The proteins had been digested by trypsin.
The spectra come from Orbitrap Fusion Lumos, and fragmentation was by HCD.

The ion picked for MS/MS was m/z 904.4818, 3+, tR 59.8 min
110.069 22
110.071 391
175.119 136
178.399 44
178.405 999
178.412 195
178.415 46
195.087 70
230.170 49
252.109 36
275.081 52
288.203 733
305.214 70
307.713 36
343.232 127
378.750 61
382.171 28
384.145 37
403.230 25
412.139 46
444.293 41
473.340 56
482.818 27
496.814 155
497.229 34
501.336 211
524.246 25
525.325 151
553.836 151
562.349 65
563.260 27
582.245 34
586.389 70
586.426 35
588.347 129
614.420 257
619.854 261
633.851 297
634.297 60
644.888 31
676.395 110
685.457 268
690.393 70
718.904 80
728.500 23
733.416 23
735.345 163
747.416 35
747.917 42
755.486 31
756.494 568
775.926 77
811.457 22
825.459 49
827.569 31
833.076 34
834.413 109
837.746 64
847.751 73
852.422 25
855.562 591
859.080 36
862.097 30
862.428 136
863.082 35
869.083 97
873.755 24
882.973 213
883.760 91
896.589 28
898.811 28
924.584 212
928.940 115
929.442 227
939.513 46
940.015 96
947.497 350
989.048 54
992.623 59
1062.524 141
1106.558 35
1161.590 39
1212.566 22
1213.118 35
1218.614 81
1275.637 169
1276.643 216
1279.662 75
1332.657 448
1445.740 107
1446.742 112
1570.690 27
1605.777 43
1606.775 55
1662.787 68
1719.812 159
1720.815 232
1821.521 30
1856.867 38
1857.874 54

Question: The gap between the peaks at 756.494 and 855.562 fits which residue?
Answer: The spacing comes out at 99.068. That corresponds to valine (V), residue mass 99.068.

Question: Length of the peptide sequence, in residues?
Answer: It has 24 residues.

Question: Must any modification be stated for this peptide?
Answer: Yes. Modification(s): a TMTpro tag on the N-terminus, carbamidomethylation on C10 and carbamidomethylation on C21.

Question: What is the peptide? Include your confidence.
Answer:
#1 (tmtpro)-PVIAAVHGGC(cam)IGGGVDLVTAC(cam)DIR | firm, 99%

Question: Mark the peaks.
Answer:
ion	m/z
y(2)	288.20
b(6)	855.56
b(5)	756.49
y(13)	1332.66
immonium H	110.07
y(8)	947.50
b(10)(2+)	633.85
b(4)	685.46
b(3)	614.42
y(17) M+1	1720.82
y(18)(2+) M+1	929.44
y(12) M+1	1276.64
b(16)(2+)	882.97
b(2)	501.34
y(12)	1275.64
y(6)	735.35
y(17)	1719.81
b(7)(2+)	496.81
b(8)(2+)	525.33
b(9)(2+)	553.84
y(9)	1062.52
y(1)	175.12
y(18)(2+)	928.94
y(14) M+1	1446.74
y(7)	834.41
y(14)	1445.74
b(17)(2+) M+1	940.02
y(11)	1218.61
b(12)(2+)	718.90
b(14)(2+)	775.93
b(11)(2+)	690.39
HG internal	195.09
intact tag	305.21
y(16)	1662.79
y(5)	634.30
b(7)	992.62
a(2)	473.34
y(15) M+1	1606.78
y(18) M+1	1857.87
b(18)(2+)	989.05
GGC(cam) internal	275.08
b(15)(2+)	825.46
b(17)(2+)	939.51
HGGC(cam) internal	412.14
y(15)	1605.78
b(13)(2+) M+1	747.92
y(10)	1161.59
y(18)	1856.87
HGG internal	252.11
a(3)	586.43
b(13)(2+)	747.42
a(6)	827.57
p-17(3+)	898.81
y(4)	563.26
y(3)	403.23
a(5)	728.50

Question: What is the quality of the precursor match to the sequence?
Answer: The error is +0.6 ppm relative to the theoretical m/z of 904.4813.